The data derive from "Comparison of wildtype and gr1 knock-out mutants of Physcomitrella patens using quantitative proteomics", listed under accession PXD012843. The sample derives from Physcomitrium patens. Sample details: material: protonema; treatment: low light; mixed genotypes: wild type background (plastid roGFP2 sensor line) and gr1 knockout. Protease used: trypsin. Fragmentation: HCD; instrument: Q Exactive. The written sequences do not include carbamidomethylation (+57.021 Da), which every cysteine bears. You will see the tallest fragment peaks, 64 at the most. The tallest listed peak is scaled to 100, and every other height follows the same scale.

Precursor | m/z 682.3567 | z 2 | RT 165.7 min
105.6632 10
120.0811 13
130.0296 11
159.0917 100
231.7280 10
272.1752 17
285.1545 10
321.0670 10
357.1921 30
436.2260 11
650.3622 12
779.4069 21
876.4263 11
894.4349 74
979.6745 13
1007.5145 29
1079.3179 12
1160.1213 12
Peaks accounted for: y3 = 436.23, y5 = 650.36, y6 = 779.41, y7 = 894.43, y8 = 1007.51, b3 = 357.19, y7-H2O = 876.43, Imm-F = 120.08, Imm-W = 159.09
Top hit: LGWIDETLFNR, secure
Mods: none; Mass error: +4.1 ppm; Share of listed intensity explained: 74%; Bond coverage: 5 of 10; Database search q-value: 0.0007; From protein: 3-dehydroquinate synthase, chloroplastic (LOC112290599, A0A2K1JN40); Location: 381-391; Neutral mass: 1362.699 Da; Order not shown by the fragments: L1-W3, T7-L8, F9-R11